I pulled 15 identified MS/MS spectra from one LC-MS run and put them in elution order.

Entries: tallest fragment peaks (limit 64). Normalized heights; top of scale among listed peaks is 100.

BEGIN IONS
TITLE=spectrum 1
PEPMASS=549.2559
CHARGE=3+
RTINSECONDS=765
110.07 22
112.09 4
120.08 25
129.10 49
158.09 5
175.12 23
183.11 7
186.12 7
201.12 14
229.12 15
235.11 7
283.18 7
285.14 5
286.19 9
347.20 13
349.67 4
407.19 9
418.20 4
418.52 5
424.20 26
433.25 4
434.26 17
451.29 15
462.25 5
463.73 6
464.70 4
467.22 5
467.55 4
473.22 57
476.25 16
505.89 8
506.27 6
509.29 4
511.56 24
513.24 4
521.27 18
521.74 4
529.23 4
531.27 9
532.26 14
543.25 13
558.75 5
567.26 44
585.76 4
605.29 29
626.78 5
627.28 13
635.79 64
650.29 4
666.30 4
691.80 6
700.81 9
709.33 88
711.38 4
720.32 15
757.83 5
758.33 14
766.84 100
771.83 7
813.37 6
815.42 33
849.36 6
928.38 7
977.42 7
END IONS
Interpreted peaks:
y1	175.12
y3	347.20
y4	476.25
y5	605.29
y6	720.32
y7	849.36
y8	977.42
y9 2+	567.26
y10 2+	635.79
y10 3+	424.20
y11 2+	709.33
y11 3+	473.22
y12 2+	766.84
y12 3+	511.56
b2	229.12
b4	513.24
b7 2+	463.73
b9 2+	585.76
b10 2+	650.29
b11 2+	700.81
y1-NH3	158.09
y9-NH3 2+	558.75
y10-H2O 2+	626.78
y10-NH3 2+	627.28
y12-H2O 2+	757.83
y12-NH3 2+	758.33
b11-H2O 2+	691.80
a2	201.12
prec-H2O 3+	543.25
int. FH	285.14
int. RQED	529.23
immonium H	110.07
immonium R-NH3	112.09
immonium F	120.08
Peptide matches:
1. LDFHRQEDEETAR (prob. 0.99)

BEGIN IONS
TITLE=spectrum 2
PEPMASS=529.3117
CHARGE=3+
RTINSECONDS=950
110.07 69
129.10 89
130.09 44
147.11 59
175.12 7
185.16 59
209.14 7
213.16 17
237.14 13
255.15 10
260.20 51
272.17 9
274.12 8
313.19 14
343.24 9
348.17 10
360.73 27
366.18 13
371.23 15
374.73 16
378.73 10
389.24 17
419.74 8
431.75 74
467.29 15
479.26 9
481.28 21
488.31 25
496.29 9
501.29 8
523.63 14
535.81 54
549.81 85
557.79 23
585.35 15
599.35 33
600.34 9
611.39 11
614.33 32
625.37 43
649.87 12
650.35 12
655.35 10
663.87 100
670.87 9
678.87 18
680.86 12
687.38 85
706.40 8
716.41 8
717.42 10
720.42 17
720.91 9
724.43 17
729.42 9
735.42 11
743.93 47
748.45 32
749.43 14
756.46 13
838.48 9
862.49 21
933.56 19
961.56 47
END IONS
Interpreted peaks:
y1	147.11
y2	260.20
y3	389.24
y4	488.31
y5	625.37
y5 2+	313.19
y6	724.43
y7	838.48
y7 2+	419.74
y11 2+	687.38
y12 2+	743.93
y12 3+	496.29
b2	213.16
b5	611.39
b6	748.45
b6 2+	374.73
b7	862.49
b7 2+	431.75
b8	961.56
b8 2+	481.28
b9 2+	549.81
b10 2+	599.35
b11 2+	663.87
b12 2+	720.42
y1-H2O	129.10
y1-NH3	130.09
y3-H2O	371.23
y8-H2O 2+	479.26
y11-NH3 2+	678.87
y12-NH3 2+	735.42
b11-NH3 2+	655.35
a2	185.16
a8	933.56
prec-NH3 3+	523.63
int. VH-CO	209.14
int. VH	237.14
int. HVE-H2O	348.17
int. HVE	366.18
immonium H	110.07
Peptide matches:
1. VILREHNVHVELK (prob. 0.99)

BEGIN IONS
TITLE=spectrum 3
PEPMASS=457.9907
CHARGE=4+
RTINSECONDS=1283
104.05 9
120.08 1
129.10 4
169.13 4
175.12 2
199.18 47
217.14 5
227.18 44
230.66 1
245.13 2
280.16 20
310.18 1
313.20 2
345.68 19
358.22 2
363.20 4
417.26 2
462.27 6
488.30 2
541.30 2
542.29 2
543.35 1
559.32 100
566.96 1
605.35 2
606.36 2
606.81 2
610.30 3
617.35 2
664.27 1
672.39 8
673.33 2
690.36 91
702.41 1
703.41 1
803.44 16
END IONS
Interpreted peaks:
y2	310.18
y6 2+	363.20
y9 2+	541.30
y10 2+	606.81
b3	417.26
b4	488.30
b5	617.35
b10 2+	610.30
y1-H2O	129.10
immonium M	104.05
immonium F	120.08
Peptide matches:
1. IRFAEMAREDATKYK (prob. 0.90)
Probable second peptide in the scan: IIMPVSTR/2 at m/z 458.77, with y1 175.12, b2 227.18, b3 358.22, y4 462.27, y5 559.32, y6 690.36, y7 803.44

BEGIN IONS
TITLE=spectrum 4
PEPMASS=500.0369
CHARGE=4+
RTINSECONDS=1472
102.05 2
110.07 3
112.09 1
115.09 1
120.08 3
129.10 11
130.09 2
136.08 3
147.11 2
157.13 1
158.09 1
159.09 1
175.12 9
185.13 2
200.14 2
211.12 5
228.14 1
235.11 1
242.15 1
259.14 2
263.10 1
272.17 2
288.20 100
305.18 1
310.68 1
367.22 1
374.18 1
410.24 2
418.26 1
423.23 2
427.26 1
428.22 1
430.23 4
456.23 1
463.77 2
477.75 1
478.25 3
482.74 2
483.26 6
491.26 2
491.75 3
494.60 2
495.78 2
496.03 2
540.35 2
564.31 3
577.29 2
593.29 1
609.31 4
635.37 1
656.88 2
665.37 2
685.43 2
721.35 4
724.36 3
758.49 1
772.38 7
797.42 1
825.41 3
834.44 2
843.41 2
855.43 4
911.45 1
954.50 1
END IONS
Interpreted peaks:
y1	147.11
y3	305.18
y4	418.26
y8	855.43
y8 2+	428.22
y9	954.50
y9 2+	477.75
b2	200.14
b4	427.26
b5	540.35
y1-H2O	129.10
y1-NH3	130.09
b4-NH3	410.24
prec-NH3 4+	495.78
immonium E	102.05
immonium H	110.07
immonium F	120.08
prec-NH3 4+ M+1	496.03
Peptide matches:
1. KANIIKIDFVGNEHISAK (prob. 0.90)
Probable second peptide in the scan: ARYWFTR/2 at m/z 500.26, with y1 175.12, b2 228.14, y3 423.23, b4 577.29, y4 609.31, y5 772.38

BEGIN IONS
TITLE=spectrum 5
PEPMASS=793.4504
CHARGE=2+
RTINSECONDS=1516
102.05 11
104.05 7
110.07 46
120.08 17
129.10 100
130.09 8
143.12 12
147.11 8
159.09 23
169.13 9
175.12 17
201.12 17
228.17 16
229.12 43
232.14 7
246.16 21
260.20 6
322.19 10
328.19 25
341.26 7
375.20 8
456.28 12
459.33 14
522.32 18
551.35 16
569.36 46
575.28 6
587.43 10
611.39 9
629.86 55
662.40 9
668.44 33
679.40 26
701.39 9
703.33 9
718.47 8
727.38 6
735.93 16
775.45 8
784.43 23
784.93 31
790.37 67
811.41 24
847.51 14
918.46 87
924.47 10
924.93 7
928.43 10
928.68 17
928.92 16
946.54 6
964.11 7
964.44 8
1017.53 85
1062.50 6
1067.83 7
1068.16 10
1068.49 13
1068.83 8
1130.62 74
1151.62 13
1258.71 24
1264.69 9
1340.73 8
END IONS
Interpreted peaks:
y1	175.12
y2	246.16
y3	375.20
y5	575.28
y6	703.33
y7	790.37
y8	918.46
y9	1017.53
y10	1130.62
y11	1258.71
y11 2+	629.86
y12 2+	679.40
y13 2+	735.93
b2	229.12
b3	328.19
b4	456.28
b5	569.36
b6	668.44
b12	1340.73
b5-H2O	551.35
a2	201.12
prec-NH3 2+	784.93
int. VK	228.17
int. LVK	341.26
immonium E	102.05
Peptide matches:
1. DLVKLVKSQAEEAR (prob. 0.99)
Probable second peptide in the scan: TFICSEKEEDAGPTNHWADPVEMKAKLK/4 at m/z 794.39, with y1 147.11, y2 260.20, y4 459.33, y5 587.43, y6 718.47, y7 847.51

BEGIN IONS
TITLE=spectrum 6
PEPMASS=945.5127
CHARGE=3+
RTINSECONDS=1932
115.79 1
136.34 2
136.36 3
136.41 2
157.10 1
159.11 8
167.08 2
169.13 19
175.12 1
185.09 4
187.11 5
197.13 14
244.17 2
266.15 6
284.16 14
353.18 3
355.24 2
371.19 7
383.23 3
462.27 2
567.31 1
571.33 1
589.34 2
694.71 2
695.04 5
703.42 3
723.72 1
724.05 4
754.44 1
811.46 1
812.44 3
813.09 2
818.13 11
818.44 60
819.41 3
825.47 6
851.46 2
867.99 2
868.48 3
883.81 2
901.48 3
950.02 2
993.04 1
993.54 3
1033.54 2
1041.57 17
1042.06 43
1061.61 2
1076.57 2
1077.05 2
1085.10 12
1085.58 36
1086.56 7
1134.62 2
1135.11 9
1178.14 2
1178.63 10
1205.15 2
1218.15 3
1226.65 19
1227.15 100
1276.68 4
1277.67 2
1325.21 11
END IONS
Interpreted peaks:
y1	175.12
y13 2+	703.42
y16 2+	867.99
y18 2+	993.04
y19 2+	1041.57
y21 2+	1134.62
y22 2+	1178.14
y23 2+	1226.65
b2	187.11
b3	284.16
b4	383.23
b6	567.31
y5-NH3	571.33
y11-H2O 2+	589.34
y20-NH3 2+	1076.57
y23-NH3 2+	1218.15
b3-H2O	266.15
b5-H2O	462.27
a2	159.11
a4	355.24
y16 2+ M+1	868.48
y18 2+ M+1	993.54
Peptide matches:
1. SVPVPSVSPSYNNTPLSPRIPGVTVNR (prob. 0.90)

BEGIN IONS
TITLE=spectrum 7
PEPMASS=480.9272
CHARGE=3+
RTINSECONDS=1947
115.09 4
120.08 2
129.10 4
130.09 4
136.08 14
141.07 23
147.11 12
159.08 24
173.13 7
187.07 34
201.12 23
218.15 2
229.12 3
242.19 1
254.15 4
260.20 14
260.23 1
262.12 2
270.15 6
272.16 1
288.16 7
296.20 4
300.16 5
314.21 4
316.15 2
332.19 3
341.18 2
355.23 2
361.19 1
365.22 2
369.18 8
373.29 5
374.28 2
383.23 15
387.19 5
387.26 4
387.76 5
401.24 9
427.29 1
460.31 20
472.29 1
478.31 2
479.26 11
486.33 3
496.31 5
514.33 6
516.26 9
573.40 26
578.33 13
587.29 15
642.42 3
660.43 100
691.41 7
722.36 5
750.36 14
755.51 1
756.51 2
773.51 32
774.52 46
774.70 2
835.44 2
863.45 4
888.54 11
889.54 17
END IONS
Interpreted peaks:
y1	147.11
y2	218.15
y3	332.19
y4	479.26
y5	578.33
y6	691.41
b4	516.26
b5	587.29
b6	750.36
b7	863.45
y1-H2O	129.10
y1-NH3	130.09
y2-NH3	201.12
a6	722.36
a7	835.44
int. VFN	361.19
immonium F	120.08
immonium Y	136.08
Peptide matches:
1. RPFDAYLVFNAK (prob. 0.99)
Probable second peptide in the scan: ADISLSLLK/2 at m/z 480.29, with b2 187.07, y2 260.20, b3 300.16, b4 387.19, y4 460.31, y5 573.40, y6 660.43, y7 773.51, y8 888.54

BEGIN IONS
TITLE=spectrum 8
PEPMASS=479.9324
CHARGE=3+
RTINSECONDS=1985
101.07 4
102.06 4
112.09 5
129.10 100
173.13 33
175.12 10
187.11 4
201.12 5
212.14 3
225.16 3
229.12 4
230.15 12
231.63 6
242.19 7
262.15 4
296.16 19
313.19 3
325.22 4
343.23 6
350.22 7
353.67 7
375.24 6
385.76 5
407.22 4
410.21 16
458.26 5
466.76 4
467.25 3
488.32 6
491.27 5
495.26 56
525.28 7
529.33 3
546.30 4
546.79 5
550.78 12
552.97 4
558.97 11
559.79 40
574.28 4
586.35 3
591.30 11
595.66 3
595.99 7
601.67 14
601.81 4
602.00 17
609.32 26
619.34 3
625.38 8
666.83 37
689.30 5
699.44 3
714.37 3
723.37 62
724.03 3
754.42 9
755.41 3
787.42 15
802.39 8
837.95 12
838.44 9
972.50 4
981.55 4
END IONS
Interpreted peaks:
y1	175.12
y2	262.15
y3	375.24
y4	488.32
y5	625.38
y5 2+	313.19
y6	754.42
y8	981.55
y8 2+	491.27
y10 2+	619.34
b2	201.12
y9-H2O 2+	546.30
y9-NH3 2+	546.79
a2	173.13
immonium Q	101.07
immonium E	102.06
immonium R-NH3	112.09
Peptide matches:
1. SIQQNLEHILSR (prob. 0.90)

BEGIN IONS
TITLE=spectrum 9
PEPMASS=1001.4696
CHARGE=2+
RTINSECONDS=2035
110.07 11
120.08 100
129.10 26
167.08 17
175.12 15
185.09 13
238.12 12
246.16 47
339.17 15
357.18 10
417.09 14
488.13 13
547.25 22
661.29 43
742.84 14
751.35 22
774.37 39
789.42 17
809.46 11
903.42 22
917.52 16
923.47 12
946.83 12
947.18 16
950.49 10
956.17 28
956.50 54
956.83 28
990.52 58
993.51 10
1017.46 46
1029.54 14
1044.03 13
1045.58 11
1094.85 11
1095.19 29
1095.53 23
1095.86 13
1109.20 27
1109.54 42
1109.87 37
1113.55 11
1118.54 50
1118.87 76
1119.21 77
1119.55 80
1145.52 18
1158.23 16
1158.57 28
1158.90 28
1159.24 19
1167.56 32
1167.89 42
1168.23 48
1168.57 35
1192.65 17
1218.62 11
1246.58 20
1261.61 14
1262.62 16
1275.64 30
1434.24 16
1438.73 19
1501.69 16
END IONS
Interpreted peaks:
y1	175.12
y2	246.16
y8	990.52
y9	1119.55
y10	1218.62
y11	1275.64
y12	1438.73
immonium H	110.07
immonium F	120.08
Peptide matches:
1. LSCMEYGVEPSFYHLAR (prob. 0.90)

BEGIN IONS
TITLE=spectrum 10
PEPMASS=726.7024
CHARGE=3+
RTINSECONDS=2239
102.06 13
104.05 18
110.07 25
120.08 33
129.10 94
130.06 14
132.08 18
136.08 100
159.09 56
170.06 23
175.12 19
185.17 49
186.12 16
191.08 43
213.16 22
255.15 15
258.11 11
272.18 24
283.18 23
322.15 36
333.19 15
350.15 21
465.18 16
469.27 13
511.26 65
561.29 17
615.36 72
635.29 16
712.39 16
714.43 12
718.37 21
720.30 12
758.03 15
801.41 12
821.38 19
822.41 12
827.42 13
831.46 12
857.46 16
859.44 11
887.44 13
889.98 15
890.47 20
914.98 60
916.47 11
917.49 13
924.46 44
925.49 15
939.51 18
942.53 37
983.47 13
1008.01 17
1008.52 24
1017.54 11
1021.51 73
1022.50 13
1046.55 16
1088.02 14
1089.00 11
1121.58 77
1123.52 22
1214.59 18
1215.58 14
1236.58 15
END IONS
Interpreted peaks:
y2	333.19
y5	615.36
y6	714.43
y8	942.53
y14 2+	857.46
y15 2+	914.98
y16 2+	1008.01
b2	350.15
b3	465.18
b9	1236.58
y1-H2O	129.10
a2	322.15
int. PGK	283.18
immonium E	102.06
immonium M	104.05
immonium Y	136.08
immonium W	159.09
y16 2+ M+1	1008.52
Peptide matches:
1. YWDIEMREIPMVPGKWK (prob. 0.90)

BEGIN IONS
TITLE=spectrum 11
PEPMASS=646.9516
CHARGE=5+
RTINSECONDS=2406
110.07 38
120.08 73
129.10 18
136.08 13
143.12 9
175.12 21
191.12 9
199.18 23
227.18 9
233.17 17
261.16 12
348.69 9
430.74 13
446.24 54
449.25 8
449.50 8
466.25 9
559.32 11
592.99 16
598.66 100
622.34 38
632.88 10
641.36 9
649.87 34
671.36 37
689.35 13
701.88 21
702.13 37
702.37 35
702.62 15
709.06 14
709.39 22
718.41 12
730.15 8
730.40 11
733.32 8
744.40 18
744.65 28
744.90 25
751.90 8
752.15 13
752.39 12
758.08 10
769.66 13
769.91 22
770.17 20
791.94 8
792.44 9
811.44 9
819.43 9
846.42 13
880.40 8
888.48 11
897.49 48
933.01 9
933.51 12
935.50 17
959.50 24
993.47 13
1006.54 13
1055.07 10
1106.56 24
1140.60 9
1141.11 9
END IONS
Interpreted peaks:
y1	175.12
y11 2+	649.87
y12 2+	718.41
y13 2+	791.94
y15 2+	897.49
y15 3+	598.66
y16 2+	933.01
y16 3+	622.34
y17 2+	1006.54
y17 3+	671.36
y18 3+	709.06
y19 3+	758.08
b2	227.18
b8	959.50
b9	1106.56
y11-NH3 2+	641.36
y12-H2O 2+	709.39
y15-H2O 2+	888.48
a2	199.18
int. FL-CO	233.17
int. FL	261.16
immonium H	110.07
immonium F	120.08
y13 2+ M+1	792.44
y16 2+ M+1	933.51
Peptide matches:
1. LLDERNFAFLFAPNFHPSFRNVGPIRR (prob. 0.90)

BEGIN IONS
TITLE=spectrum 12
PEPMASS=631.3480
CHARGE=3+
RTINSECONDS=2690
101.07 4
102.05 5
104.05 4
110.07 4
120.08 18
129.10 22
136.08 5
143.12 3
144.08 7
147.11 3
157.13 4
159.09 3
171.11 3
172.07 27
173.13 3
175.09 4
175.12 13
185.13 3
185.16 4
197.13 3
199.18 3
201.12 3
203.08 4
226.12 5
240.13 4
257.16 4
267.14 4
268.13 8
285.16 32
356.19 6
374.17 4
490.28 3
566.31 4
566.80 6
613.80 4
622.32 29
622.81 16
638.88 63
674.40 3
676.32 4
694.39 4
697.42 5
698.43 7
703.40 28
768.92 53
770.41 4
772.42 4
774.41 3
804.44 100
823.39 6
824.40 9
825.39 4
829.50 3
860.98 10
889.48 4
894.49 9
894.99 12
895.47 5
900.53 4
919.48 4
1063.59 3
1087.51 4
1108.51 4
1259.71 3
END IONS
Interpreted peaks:
y1	175.12
y11 2+	638.88
y12 2+	703.40
y13 2+	768.92
y14 2+	804.44
y15 2+	860.98
b2	172.07
b3	285.16
b4	356.19
y7-NH3	829.50
b3-H2O	267.14
b3-NH3	268.13
a2	144.08
a3	257.16
int. GL-CO	143.12
int. LA-CO	157.13
int. GL	171.11
int. AM-CO	175.09
int. LA	185.13
int. PV	197.13
int. AM	203.08
immonium E	102.05
immonium M	104.05
immonium F	120.08
immonium Y	136.08
Peptide matches:
1. NGLAMEPVYAFRLLAAR (prob. 0.90)

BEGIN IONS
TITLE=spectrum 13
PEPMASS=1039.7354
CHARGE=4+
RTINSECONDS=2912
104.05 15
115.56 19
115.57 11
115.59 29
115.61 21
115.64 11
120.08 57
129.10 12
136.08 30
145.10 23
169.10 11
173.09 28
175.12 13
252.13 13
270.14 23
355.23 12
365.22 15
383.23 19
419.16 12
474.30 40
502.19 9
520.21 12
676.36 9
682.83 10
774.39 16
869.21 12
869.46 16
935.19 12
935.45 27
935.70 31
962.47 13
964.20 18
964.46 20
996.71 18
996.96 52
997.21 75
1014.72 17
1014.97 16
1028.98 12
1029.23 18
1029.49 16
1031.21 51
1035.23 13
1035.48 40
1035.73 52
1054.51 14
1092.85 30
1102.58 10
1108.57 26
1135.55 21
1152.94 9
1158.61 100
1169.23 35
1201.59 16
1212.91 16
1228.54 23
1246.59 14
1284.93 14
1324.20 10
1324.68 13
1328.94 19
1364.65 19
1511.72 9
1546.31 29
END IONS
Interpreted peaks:
y1	175.12
y4	474.30
y6	676.36
y24 3+	962.47
y26 3+	1054.51
y27 3+	1092.85
y28 3+	1135.55
y29 3+	1169.23
y30 3+	1212.91
y31 3+	1246.59
y32 3+	1284.93
y33 4+	996.71
b2	173.09
b4	419.16
b5	520.21
b5-H2O	502.19
a2	145.10
prec-H2O 4+	1035.23
prec-NH3 4+	1035.48
immonium M	104.05
immonium F	120.08
y33 4+ M+1	996.96
y33 4+ M+2	997.21
prec-NH3 4+ M+1	1035.73
Peptide matches:
1. TAMDTMTKDFESMQFRSGNPFEWMLVQRDSDLVSR (prob. 0.90)

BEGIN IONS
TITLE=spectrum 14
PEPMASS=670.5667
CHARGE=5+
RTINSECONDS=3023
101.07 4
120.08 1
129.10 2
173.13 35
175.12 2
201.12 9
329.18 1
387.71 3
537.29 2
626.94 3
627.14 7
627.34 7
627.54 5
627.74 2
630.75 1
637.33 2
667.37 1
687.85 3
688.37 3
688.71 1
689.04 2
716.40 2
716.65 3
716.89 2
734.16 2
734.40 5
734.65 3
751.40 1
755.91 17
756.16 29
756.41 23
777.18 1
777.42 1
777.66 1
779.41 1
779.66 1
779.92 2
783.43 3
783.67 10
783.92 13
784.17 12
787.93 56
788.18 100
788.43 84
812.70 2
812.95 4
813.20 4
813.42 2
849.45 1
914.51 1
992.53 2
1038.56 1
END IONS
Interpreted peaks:
y1	175.12
y6 2+	387.71
y9 2+	537.29
y11 2+	637.33
y12 2+	687.85
y14 2+	779.92
y18 3+	688.71
b2	201.12
b3	329.18
b20 3+	716.40
y6-H2O	756.41
a2	173.13
immonium Q	101.07
Peptide matches:
1. TVQSALTIREADRIVHALTAELGELRNSER (prob. 0.90)

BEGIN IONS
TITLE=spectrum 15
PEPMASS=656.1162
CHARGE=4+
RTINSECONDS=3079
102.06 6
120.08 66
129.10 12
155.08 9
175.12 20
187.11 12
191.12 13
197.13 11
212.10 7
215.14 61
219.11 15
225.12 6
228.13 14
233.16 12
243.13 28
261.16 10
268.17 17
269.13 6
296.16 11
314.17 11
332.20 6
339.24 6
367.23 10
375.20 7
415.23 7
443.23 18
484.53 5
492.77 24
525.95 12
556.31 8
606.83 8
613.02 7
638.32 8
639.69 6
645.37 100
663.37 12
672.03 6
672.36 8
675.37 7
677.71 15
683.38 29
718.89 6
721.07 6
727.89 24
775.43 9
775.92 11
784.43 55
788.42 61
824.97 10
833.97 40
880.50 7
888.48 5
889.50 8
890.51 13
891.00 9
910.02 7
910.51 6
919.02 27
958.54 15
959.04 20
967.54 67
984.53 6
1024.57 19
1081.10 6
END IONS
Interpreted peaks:
y1	175.12
y8	984.53
y8 2+	492.77
y10 2+	606.83
y11 2+	663.37
y12 2+	727.89
y13 2+	784.43
y14 2+	833.97
y14 3+	556.31
y15 2+	890.51
y16 2+	919.02
y16 3+	613.02
y17 2+	967.54
y17 3+	645.37
y18 2+	1024.57
y18 3+	683.38
y19 2+	1081.10
y19 3+	721.07
b2	243.13
b3	314.17
y12-H2O 2+	718.89
y13-H2O 2+	775.43
y13-NH3 2+	775.92
y14-H2O 2+	824.97
y16-H2O 2+	910.02
y16-NH3 2+	910.51
y17-H2O 2+	958.54
y17-NH3 2+	959.04
b2-H2O	225.12
b3-H2O	296.16
b4-H2O	443.23
a1	102.06
a2	215.14
int. PG	155.08
int. AF-CO	191.12
int. NP	212.10
int. AF	219.11
int. LN	228.13
int. FL-CO	233.16
int. FL	261.16
int. PGL	268.17
int. NPG	269.13
int. LAF	332.20
int. PGLV	367.23
int. FLN	375.20
immonium F	120.08
Peptide matches:
1. ELAFLNPGLVIELIDEREAPARR (prob. 0.99)

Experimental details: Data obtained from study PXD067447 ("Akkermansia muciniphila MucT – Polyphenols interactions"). Species sampled: Akkermansia muciniphila ATCC BAA-835. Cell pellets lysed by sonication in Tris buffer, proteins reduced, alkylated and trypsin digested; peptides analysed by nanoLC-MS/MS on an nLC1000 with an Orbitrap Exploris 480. Sample conditions: strain: MucT (ATCC BAA-835); material: cells; medium: basal medium; treatment: vehicle control; time: 12 h. Protein cleavage by trypsin. The peptide ions were fragmented by HCD; the mass spectrometer was Orbitrap Exploris 480.